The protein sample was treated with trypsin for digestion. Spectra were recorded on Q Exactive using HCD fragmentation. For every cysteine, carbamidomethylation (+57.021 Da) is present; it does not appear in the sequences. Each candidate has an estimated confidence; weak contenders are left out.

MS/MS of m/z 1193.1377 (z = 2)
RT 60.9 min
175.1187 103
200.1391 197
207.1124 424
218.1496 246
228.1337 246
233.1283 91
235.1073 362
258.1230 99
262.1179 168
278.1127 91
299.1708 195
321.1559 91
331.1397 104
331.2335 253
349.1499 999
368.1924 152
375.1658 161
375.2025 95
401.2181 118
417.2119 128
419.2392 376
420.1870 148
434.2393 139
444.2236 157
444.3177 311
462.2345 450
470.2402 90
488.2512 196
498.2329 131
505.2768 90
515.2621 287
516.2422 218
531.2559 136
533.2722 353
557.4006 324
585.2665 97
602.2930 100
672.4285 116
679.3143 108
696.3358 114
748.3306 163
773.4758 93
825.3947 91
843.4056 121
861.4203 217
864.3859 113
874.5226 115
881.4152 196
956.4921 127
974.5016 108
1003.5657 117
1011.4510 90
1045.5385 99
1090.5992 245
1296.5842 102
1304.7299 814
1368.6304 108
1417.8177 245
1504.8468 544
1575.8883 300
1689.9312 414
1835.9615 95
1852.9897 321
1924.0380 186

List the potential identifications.
- SFNLAYNASILTSETTDLLLAK (good)

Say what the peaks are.
y2-H2O at 200.1391, a2 at 207.1124, y2 at 218.1496, int. NL at 228.1337, b2 at 235.1073, int. FN at 262.1179, int. YN at 278.1127, int. NLA at 299.1708, a3 at 321.1559, b3-H2O at 331.1397, y3 at 331.2335, b3 at 349.1499, int. FNL at 375.2025, int. AYNA at 420.1870, a4 at 434.2393, b4-H2O at 444.2236, y4 at 444.3177, b4 at 462.2345, a5 at 505.2768, b5-H2O at 515.2621, b5-NH3 at 516.2422, b5 at 533.2722, y5 at 557.4006, y6 at 672.4285, b6-NH3 at 679.3143, b6 at 696.3358, y7 at 773.4758, b8-NH3 at 864.3859, y8 at 874.5226, b8 at 881.4152, y9 at 1003.5657, y10 at 1090.5992, y12 at 1304.7299, y13 at 1417.8177, y14 at 1504.8468, y15 at 1575.8883, y16 at 1689.9312, y17-NH3 at 1835.9615, y17 at 1852.9897, y18 at 1924.0380

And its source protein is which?
Large ribosomal subunit protein uL10 (rpl10, O27717, Methanothermobacter thermautotrophicus), residues 247 to 268.

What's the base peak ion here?
The peak at m/z 349.1499 is assigned to b3, which represents the first 3 residues (SFN), charge 1+.

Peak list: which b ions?
b2, b3, b4, b5, b6 and b8.

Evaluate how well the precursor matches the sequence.
The mass error is +5.6 ppm, as the calculated m/z is 1193.1310.